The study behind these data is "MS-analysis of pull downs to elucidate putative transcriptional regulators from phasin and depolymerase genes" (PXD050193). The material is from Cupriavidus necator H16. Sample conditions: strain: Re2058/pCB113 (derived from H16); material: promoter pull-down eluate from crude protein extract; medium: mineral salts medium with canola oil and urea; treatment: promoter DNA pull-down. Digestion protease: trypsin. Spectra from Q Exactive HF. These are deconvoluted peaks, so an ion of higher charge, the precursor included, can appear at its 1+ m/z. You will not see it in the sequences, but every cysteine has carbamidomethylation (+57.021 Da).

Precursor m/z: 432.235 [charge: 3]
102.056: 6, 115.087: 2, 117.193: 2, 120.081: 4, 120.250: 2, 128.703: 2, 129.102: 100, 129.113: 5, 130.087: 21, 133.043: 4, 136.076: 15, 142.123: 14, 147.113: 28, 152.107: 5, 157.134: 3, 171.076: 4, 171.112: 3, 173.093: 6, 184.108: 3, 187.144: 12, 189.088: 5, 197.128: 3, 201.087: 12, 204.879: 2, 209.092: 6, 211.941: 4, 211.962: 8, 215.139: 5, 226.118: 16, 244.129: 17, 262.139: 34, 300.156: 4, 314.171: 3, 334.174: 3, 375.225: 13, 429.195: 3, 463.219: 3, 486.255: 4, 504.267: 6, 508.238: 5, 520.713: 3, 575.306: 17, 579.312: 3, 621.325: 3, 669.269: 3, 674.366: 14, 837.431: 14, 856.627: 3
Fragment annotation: 147.113 (y_1 +K) | 262.139 (y_2 +D) | 375.225 (y_3 +I) | 504.267 (y_4 +E) | 575.306 (y_5 +A) | 674.366 (y_6 +V) | 837.431 (y_7 +Y) | 215.139 (b_2 +LT) | 621.325 (b_5 +DKY) | 129.102 (y_1-H2O) | 130.087 (y_1-NH3) | 244.129 (y_2-H2O) | 486.255 (y_4-H2O) | 197.128 (b_2-H2O) | 187.144 (a_2) | 171.112 (internal-VA) | 173.093 (internal-AE-CO) | 201.087 (internal-AE) | 300.156 (internal-VAE) | 314.171 (internal-AEI) | 334.174 (internal-YVA) | 463.219 (internal-YVAE) | 508.238 (internal-TDKY) | 102.056 (imm(E)) | 136.076 (imm(Y))
Possible peptides:
1. LTDKYVAEIDK (99%)
Mods: none; Formula: C58H95N13O20; Monoisotopic mass: 1293.6816 Da; Share of listed intensity explained: 77%; Bond coverage: 8 of 10; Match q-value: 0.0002; Protein match: Ribosome-recycling factor (frr, Q0KA19); Observed mass: 1293.683 Da; Order not fixed by the main ion series: L1-T2, D3-K4